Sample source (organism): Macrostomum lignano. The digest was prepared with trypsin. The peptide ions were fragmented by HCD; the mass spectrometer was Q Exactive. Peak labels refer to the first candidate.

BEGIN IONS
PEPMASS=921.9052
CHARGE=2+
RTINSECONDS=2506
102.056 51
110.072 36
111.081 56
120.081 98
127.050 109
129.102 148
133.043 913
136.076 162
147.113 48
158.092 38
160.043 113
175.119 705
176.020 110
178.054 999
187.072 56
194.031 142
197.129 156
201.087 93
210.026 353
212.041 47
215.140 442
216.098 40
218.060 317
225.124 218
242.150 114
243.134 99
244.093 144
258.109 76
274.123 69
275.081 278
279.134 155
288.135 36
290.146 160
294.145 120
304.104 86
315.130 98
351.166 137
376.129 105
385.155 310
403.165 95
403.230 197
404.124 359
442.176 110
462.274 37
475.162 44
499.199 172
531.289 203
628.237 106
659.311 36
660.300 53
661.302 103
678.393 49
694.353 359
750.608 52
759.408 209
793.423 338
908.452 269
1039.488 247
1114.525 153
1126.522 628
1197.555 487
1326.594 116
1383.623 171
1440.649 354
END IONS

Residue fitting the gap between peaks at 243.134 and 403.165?
A difference of 160.031 is observed; it matches cysteine (C) with carbamidomethylation, residue mass 160.031.

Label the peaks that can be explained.
a1 102.06; immonium C(cam) 133.04; immonium Y 136.08; y1-NH3 158.09; y1 175.12; internal-GE 187.07; internal-EA 201.09; a2 215.14; internal-C[Carbamidomethyl]G 218.06; b2-H2O 225.12; internal-QL 242.15; b2 243.13; internal-GGE 244.09; internal-GEA 258.11; internal-LC[Carbamidomethyl] 274.12; internal-C[Carbamidomethyl]GG 275.08; y2 290.15; internal-GGEA 315.13; b3-H2O 385.16; b3 403.17; y3 403.23; internal-C[Carbamidomethyl]GGE 404.12; b4-H2O 442.18; b5-H2O 499.20; y4 531.29; b6-H2O 628.24; y5 694.35; y6 793.42; y7 908.45; y8 1039.49; y9 1126.52; y10 1197.56; y11 1326.59; y12 1383.62; y13 1440.65

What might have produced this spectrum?
ELC[Carbamidomethyl]GGEASMDVYQLDR (99%)

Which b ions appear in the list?
b2 and b3.